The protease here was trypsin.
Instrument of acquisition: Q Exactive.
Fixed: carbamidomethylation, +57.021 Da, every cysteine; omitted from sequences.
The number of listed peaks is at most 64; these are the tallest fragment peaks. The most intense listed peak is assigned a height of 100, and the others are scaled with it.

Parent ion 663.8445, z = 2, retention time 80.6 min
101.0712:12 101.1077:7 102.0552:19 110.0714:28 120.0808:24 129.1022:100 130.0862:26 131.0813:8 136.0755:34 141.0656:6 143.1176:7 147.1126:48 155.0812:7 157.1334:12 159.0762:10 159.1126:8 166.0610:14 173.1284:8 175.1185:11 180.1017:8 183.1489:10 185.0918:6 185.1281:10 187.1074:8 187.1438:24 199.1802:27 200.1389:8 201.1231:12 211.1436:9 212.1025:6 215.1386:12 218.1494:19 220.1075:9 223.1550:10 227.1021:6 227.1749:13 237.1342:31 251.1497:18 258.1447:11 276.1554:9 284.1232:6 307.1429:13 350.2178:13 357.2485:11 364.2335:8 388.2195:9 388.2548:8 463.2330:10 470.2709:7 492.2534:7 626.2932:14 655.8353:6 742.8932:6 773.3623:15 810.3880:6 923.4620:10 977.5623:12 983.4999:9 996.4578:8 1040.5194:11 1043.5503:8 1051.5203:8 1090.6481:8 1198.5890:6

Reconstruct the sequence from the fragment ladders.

Given a precursor m/z of 663.8445 and a charge of 2+, the neutral mass equals 1325.674 Da.

y series | from C-terminus | start H2O + H+ (19.018):
y1 147.1126: +128.0948 = K
y2 218.1494: +71.0368 = A
y4 388.2548: +170.1054 = maybe A + V, or G + L/I; order not shown
y(n) 923.4620: +535.2072 = an unresolved gap
y(n) 1051.5203: +128.0583 = Q
y(n) 1198.5890: +147.0687 = F
The last y ion falls 128.09 short of MH+, which corresponds to K

b series, N-terminal residue first, counted from a proton (1.007):
b(n) 810.3880: +809.3807 = an unresolved gap
b(n) 996.4578: +186.0698 = maybe W, or A + D, or E + G; order not shown
From the last b ion up to MH+ less water: 312.21 = a gap consistent with R + R

Across the two ladders, b 810.3880 to the complement of y 923.4620: 406.16 = an unresolved gap
Across the two ladders, b 810.3880 to the complement of y 388.2548: 129.05 = E
Across the two ladders, b 996.4578 to the complement of y 388.2548: 57.02 = G
Across the two ladders, b 996.4578 to the complement of y 218.1494: 113.08 = L/I

The steps fix KFQ<gap 406.16>EGLAK, where a mass stands for residues that they leave open. I and L are not distinguished.

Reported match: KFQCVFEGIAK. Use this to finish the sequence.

C[+57.0215]VF weighs 406.167, for the gap of 406.16.
The whole peptide comes to 1325.680 Da, against 1325.674 measured.

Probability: 0.99
Peak assignments:
ion	m/z
immonium Q	101.0712
a1	101.1077
immonium E	102.0552
immonium F	120.0808
y1-18	129.1022
y1-17	130.0862
y1	147.1126
y2-18	200.1389
y2-17	201.1231
y2	218.1494
y4	388.2548
b6	810.3880
y8	923.4620
b8	996.4578
y9	1051.5203
y10	1198.5890
Probable second peptide in the scan: ASEGPLFYGVCK (2+, m/z 664.32): b2 159.0762, y2 307.1429, y4 463.2330, y5 626.2932, y6 773.3623, y8 983.4999, y9 1040.5194